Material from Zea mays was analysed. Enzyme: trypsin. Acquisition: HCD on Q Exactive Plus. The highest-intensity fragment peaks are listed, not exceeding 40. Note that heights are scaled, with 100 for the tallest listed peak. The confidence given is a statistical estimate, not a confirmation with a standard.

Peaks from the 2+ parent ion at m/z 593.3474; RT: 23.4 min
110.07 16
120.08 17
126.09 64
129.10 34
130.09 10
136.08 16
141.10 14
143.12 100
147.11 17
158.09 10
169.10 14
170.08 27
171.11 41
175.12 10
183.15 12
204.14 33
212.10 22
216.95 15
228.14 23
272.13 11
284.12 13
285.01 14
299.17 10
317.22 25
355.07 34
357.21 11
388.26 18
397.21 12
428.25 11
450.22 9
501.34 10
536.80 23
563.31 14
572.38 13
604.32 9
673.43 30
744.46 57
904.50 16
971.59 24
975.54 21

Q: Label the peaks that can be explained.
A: y1 at 147.11; y4 at 450.22; y5 at 563.31; y8 at 904.50; y9 at 975.54; y10++ at 536.80; b4 at 397.21; y1-H2O at 129.10; y1-NH3 at 130.09; a2 at 183.15

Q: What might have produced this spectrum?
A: IPADLIISSEK [0.90]

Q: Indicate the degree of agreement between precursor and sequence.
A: That is an error of +12.6 ppm, since the calculated m/z is 593.3399.

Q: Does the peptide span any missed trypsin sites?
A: None present.

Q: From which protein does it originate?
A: Protein TIC110, chloroplastic (TIC110_0, A0A317YC09), residues 888 to 898; it is shared, with other genes numbering 4.